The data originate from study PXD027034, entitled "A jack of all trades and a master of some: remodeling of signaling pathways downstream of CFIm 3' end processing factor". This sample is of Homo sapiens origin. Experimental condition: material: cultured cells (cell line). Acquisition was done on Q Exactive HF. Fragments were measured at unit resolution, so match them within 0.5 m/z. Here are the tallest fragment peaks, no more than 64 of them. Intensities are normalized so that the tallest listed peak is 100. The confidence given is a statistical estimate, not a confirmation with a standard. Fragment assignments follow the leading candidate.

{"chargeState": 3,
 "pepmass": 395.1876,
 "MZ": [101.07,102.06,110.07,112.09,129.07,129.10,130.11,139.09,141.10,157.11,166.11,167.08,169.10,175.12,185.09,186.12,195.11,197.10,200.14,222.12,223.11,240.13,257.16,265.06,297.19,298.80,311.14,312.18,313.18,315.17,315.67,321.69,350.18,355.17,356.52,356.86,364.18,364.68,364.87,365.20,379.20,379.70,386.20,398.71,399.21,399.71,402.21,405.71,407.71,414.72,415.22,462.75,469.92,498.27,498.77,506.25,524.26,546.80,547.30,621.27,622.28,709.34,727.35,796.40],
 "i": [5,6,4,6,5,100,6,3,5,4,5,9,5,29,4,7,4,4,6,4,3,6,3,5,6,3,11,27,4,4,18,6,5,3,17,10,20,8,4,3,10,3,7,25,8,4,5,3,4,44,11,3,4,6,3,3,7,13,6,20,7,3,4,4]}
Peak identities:
y1 +R	175.12
b6	796.40
b6(2+)	398.71
a1	129.10
Possible peptides:
1. RS[Phospho]NFNPGRR - 80%
Neutral mass: 1182.541 Da